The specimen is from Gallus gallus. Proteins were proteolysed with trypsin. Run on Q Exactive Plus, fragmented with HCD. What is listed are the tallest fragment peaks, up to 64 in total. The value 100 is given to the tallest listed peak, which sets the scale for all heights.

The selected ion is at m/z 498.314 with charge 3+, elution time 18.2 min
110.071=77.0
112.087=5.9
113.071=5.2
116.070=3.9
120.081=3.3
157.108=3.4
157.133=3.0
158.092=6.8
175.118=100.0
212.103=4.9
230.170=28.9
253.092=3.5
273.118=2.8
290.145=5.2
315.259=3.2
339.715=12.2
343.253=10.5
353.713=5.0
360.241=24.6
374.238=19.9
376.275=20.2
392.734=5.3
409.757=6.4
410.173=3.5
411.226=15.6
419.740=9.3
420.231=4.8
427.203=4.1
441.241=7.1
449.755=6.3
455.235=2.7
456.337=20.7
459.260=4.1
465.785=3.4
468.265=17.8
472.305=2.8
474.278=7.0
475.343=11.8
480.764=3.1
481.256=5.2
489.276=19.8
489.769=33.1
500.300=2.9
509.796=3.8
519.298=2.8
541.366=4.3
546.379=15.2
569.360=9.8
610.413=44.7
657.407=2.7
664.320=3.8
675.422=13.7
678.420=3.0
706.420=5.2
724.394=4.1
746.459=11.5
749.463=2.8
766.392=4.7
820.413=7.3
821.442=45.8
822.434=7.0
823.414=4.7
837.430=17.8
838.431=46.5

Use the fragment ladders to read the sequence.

Since the precursor at m/z 498.314 has charge 3+, its neutral mass is 1491.920 Da.

In the y series, reading runs from the C-terminus and begins at water plus a proton (19.018):
y1 376.275: +357.257 = K(+229.16)
y2 475.343: +99.068 = V
y3 546.379: +71.036 = A
y4 675.422: +129.043 = E
y5 746.459: +71.037 = A
Subtracting the last y ion from MH+: 746.47 = a gap that may be C(+57.02) + K(+229.16), after taking off the terminal +229.16 (this step gives no order)

b fragments, read from the N-terminus, starting with one proton (1.007):
b1 343.253: +342.246 = L/I with the terminal +229.16
b2 456.337: +113.084 = L/I
b4 610.413: +154.076 = a gap that may be G + P (this step gives no order)

Given the precursor mass, the b ion at 610.413 and the y ion at 746.459 break bonds that are 137.06 apart: H

What the steps support is (tmt)-LL<154.076>HAEAVK(tmt); they leave the rest open. L stands for leucine or isoleucine, which have the same mass.

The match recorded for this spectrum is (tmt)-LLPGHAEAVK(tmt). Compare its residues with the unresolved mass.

Gap 154.076 -> PG (154.074)
The peptide's calculated mass is 1491.918 Da.

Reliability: 99%
Ion assignments: H immonium (110.07), whole tag (230.17), a1 (315.26), b1 (343.25), b5^2+ (374.24), y1 (376.28), b6^2+ (409.76), b2 (456.34), b7^2+ (474.28), y2 (475.34), b8^2+ (509.80), y8^2+ (519.30), y3 (546.38), b4 (610.41), y4-H2O (657.41), y4 (675.42), y5 (746.46)